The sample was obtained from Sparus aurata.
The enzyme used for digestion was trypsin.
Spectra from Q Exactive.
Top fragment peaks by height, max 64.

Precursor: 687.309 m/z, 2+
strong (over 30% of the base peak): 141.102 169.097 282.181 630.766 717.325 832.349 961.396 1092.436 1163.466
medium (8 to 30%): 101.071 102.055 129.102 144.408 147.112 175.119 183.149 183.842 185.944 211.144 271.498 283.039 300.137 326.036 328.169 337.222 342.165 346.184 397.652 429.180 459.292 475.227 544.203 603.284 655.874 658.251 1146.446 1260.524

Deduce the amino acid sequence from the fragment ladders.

For precursor m/z 687.309 and charge 2+: neutral mass 1372.603 Da.

Reading the y ions from the C-terminus, with water plus a proton (19.018) as the start:
y1 175.119: +156.101 = R
y3 346.184: +171.065 = a gap that may be G + N (this step gives no order)
y4 475.227: +129.043 = E
y5 603.284: +128.057 = Q
y6 717.325: +114.041 = N
y7 832.349: +115.024 = D
y8 961.396: +129.047 = E
y9 1092.436: +131.040 = M
y10 1163.466: +71.030 = A
y11 1260.524: +97.058 = P
From the end of the y ladder to the whole peptide (MH+): 113.09 = L/I

The b-ion series, read from the N-terminus, with a start of 1.007 (one proton):
b2 211.144: +210.137 = a gap that may be L/I + P (this step gives no order)
b3 282.181: +71.037 = A

Sequence with mass gaps: LPAMEDNQE<171.065>R. Mass does not tell L from I, so L stands for either.

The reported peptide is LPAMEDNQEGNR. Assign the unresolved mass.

GN weighs 171.064, for the gap of 171.065.
The whole peptide comes to 1372.604 Da, against 1372.603 measured.

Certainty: confident
Peak annotations:
ion	m/z
Imm-Q	101.071
Imm-E	102.055
int(PA-CO)	141.102
int(PA)	169.097
y1	175.119
a2	183.149
b2	211.144
b3	282.181
int(PAM)	300.137
y3	346.184
int(PAME)	429.180
y4	475.227
int(PAMED)	544.203
y5	603.284
y11++	630.766
int(PAMEDN)	658.251
y6	717.325
y7	832.349
y8	961.396
y9	1092.436
y10-NH3	1146.446
y10	1163.466
y11	1260.524